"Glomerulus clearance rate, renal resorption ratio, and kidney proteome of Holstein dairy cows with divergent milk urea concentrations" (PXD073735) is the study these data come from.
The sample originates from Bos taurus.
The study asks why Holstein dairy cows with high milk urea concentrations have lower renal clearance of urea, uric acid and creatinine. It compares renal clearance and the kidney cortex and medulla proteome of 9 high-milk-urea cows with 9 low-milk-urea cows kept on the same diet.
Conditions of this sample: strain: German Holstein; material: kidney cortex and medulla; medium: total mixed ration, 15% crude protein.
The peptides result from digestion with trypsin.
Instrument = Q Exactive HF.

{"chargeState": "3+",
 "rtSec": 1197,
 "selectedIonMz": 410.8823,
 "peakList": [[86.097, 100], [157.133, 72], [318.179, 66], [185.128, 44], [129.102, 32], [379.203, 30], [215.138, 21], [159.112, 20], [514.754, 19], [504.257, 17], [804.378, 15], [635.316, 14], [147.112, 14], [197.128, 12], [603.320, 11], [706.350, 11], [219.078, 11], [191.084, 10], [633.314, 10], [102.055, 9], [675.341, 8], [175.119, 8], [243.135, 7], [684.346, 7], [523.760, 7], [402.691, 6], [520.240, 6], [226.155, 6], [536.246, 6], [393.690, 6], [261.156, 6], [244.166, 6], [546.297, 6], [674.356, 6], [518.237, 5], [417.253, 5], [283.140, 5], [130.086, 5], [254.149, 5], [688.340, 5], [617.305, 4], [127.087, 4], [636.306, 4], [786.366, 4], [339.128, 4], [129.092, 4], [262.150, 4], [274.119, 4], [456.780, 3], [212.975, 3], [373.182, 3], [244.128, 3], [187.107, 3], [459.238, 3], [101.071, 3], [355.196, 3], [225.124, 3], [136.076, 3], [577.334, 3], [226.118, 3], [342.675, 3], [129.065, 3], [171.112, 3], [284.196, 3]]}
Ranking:
* AIEIEEENKR (confidence 99%)
PTMs: none | Monoisotopic mass: 1229.6252 Da | Precursor mass error: -0.1 ppm | Matched intensity: 46% | Cleavages seen: 7 of 9 | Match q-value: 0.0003 | Precursor neutral mass: 1229.625 Da | Stretches of unproven order: A1-I2, N8-K9
Explained peaks: 175.119 y1, 417.253 y3, 546.297 y4, 675.341 y5, 804.378 y6, 402.691 y6 2+, 459.238 y7 2+, 523.760 y8 2+, 185.128 b2, 786.366 y6-H2O, 393.690 y6-H2O 2+, 514.754 y8-H2O 2+, 157.133 a2, 215.138 IE-CO internal, 225.124 IE-H2O internal, 243.135 IE internal, 86.097 imm(L/I), 102.055 imm(E)